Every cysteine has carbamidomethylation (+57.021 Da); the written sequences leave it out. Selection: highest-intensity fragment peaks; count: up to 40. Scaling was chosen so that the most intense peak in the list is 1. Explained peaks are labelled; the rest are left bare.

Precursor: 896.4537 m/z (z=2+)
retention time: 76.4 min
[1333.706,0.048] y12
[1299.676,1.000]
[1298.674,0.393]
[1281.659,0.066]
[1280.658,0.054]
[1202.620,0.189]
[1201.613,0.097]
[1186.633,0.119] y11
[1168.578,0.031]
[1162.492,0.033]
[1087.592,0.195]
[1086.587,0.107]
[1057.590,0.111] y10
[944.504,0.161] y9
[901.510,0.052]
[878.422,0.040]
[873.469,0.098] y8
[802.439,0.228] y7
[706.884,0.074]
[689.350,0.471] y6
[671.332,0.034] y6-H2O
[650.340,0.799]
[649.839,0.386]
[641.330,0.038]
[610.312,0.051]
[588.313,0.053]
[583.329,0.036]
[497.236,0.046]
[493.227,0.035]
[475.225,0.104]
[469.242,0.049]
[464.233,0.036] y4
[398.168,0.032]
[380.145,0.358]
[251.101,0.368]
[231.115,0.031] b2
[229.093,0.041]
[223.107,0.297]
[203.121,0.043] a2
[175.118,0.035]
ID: VMNNFELAALPQTSEK
Certainty: 0.99
Formula: C78H126N20O26S
Monoisotopic mass: 1790.8873 Da
Intensity explained: 21%
Backbone bonds with an ion: 9 of 15
From protein: NADH:ubiquinone reductase (non-electrogenic) (TGME49_288830, S8EWS1)
Species: Toxoplasma gondii
Neutral mass: 1790.893 Da

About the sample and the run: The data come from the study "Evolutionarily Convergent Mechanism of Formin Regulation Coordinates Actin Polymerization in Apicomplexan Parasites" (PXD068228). The biological source of the sample is Toxoplasma gondii ME49. Experimental condition: strain: ME49; extract: in-gel tryptic digest. Proteins were digested with trypsin. Instrument of acquisition: Orbitrap Eclipse.